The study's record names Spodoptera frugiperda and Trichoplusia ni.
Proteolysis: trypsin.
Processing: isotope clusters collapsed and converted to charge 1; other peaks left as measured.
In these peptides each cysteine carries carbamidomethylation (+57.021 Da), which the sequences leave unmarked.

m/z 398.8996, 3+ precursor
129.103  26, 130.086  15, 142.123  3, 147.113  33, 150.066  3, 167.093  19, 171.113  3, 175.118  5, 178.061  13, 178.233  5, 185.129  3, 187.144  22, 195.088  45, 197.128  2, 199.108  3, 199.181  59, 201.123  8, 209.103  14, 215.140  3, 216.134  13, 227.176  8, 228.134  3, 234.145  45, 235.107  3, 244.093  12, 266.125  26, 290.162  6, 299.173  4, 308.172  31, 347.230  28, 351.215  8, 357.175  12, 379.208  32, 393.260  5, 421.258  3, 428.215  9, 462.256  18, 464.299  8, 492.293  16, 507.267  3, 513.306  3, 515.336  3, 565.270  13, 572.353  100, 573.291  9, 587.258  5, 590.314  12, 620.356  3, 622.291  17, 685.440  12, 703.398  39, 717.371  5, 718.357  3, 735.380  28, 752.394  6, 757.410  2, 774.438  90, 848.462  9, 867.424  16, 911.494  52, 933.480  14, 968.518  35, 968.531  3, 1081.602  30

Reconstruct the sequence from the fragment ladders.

The precursor at m/z 398.8996, charge 3+, has a neutral mass of 1193.677 Da.

Starting from water plus a proton (19.018), the y series reads from the C-terminus:
y1 147.113: +128.095 = K
y2 234.145: +87.032 = S
y3 347.230: +113.085 = L/I
y4 462.256: +115.026 = D
y5 590.314: +128.058 = Q
y6 703.398: +113.084 = L/I
y7 774.438: +71.040 = A
y8 911.494: +137.056 = H
y9 968.518: +57.024 = G
y10 1081.602: +113.084 = L/I
Beyond the last y ion, up to the whole peptide (MH+): 113.08 = L/I

The b series goes from the N-terminus, and its starting value is a proton (1.007):
b2 227.176: +226.169 = possibly L/I + L/I
b4 421.258: +194.082 = a mass that would fit G + H
b5 492.293: +71.035 = A
b(n) 848.462: +356.169 = an unassigned stretch
Remainder from the last b ion to MH+ minus water: 328.21 = an unassigned stretch

Calculated mass 1193.677 Da; matched peptide LLGHALQDLSK. The steps do not tell L from I, so the letters chosen there are not shown by the ladders.

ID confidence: 0.99
Fragment assignments: {"129.103": "y1-H2O", "130.086": "y1-NH3", "147.113": "y1", "167.093": "int(GH-CO)", "171.113": "int(LG)", "185.129": "int(AL)", "195.088": "int(GH)", "199.181": "a2", "201.123": "int(LS)", "209.103": "int(HA)", "216.134": "y2-H2O", "227.176": "b2", "234.145": "y2", "244.093": "int(QD)", "266.125": "int(GHA)", "308.172": "int(LGH)", "347.230": "y3", "357.175": "int(LQD)", "379.208": "y7-NH3 2+", "393.260": "a4", "421.258": "b4", "428.215": "int(ALQD)", "462.256": "y4", "464.299": "a5", "492.293": "b5", "573.291": "y5-NH3", "590.314": "y5", "703.398": "y6", "757.410": "y7-NH3", "774.438": "y7", "848.462": "b8", "911.494": "y8", "968.518": "y9", "1081.602": "y10"}